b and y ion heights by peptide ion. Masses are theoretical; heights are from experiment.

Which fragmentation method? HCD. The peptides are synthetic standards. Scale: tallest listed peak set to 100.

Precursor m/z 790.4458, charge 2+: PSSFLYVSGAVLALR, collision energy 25
175.119 : 7 = y1+
185.092 : 8 = b2+
272.124 : 10 = b3+
288.203 : 2 = y2+
359.240 : 10 = y3+
419.193 : 22 = b4+
472.324 : 7 = y4+
532.277 : 42 = b5+
571.393 : 7 = y5+
642.430 : 8 = y6+
695.340 : 40 = b6+
699.451 : 42 = y7+
786.483 : 98 = y8+
794.408 : 33 = b7+
881.440 : 15 = b8+
885.552 : 79 = y9+
938.462 : 2 = b9+
1009.499 : 6 = b10+
1048.615 : 100 = y10+
1108.567 : 8 = b11+
1161.699 : 33 = y11+
1221.651 : 3 = b12+
1292.688 : 2 = b13+
1308.767 : 11 = y12+
1395.799 : 13 = y13+
1482.832 : 6 = y14+

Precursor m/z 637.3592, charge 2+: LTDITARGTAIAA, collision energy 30
161.092 : 57 = y2+
215.139 : 39 = b2+
274.176 : 6 = y3+
330.166 : 38 = b3+
386.222 : 1 = b7++
443.250 : 5 = b4+
465.256 : 7 = b9++
500.775 : 23 = b10++
544.298 : 2 = b5+
557.317 : 6 = b11++
592.835 : 2 = b12++
659.383 : 5 = y7+
730.421 : 14 = y8+
771.436 : 6 = b7+
828.457 : 2 = b8+
831.468 : 51 = y9+
929.505 : 12 = b9+
944.552 : 14 = y10+
1000.542 : 100 = b10+
1059.579 : 46 = y11+
1113.626 : 47 = b11+
1160.627 : 10 = y12+
1184.663 : 3 = b12+

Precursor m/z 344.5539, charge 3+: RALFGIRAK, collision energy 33
147.113 : 4 = y1+
218.150 : 6 = y2+
228.146 : 54 = b2+
244.171 : 1 = y4++
272.682 : 3 = y5++
341.230 : 100 = b3+
346.216 : 2 = y6++
374.251 : 15 = y3+
407.756 : 8 = b7++
443.275 : 3 = b8++
487.335 : 16 = y4+
488.298 : 5 = b4+
544.357 : 80 = y5+
658.404 : 3 = b6+
691.425 : 14 = y6+
875.546 : 1 = y8+